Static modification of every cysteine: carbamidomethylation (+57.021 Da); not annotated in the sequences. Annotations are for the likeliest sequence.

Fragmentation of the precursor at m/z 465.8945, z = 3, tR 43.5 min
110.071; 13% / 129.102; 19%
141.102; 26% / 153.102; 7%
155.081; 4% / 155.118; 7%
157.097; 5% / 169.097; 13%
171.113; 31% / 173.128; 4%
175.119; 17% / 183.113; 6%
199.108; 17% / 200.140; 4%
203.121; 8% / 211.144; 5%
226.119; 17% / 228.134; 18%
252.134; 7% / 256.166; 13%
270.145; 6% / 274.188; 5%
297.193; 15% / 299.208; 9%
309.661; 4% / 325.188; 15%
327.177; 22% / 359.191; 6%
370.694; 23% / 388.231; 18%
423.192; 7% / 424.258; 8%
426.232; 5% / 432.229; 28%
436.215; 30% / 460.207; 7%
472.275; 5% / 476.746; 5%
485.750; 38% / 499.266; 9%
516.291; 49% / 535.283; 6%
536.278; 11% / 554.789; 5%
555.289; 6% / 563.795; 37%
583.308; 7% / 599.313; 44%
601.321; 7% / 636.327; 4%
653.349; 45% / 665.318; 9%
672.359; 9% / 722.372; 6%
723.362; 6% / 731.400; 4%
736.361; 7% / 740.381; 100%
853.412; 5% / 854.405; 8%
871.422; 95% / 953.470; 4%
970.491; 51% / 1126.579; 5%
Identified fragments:
  423.192 y3
  536.278 y4
  665.318 y5
  736.361 y6
  460.207 b4
  129.102 y1-H2O
  359.191 y3-CH4SO
  601.321 y5-CH4SO
  672.359 y6-CH4SO
  199.108 b2-NH3
First choice: SKDEVTAELM(ox)EK (good, 90%)
Molecular formula: C57H98N14O24S | Theoretical neutral mass: 1394.6599 Da | Mass error: +1.3 ppm | Share of listed intensity explained: 9% | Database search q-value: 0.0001 | Protein match: Probable conserved ATP-binding protein ABC transporter (Rv3197, O53343) | Residues: 43-54 | Residues the ladder does not order: S1-E4, V5-T6, M10-K12
Further peaks fit a co-eluting peptide: TPAGVVMSHQNVR (3+, m/z 465.91): y1 175.119, b3 270.145, y2 274.188, y3 388.231, y4 516.291, y5 653.349, y6 740.381, y7 871.422, y8 970.491, y10 1126.579

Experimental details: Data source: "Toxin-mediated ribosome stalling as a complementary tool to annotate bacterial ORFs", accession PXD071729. Taxonomy: Mycobacterium tuberculosis H37Rv. The digestion used trypsin. MS instrument: Orbitrap Eclipse.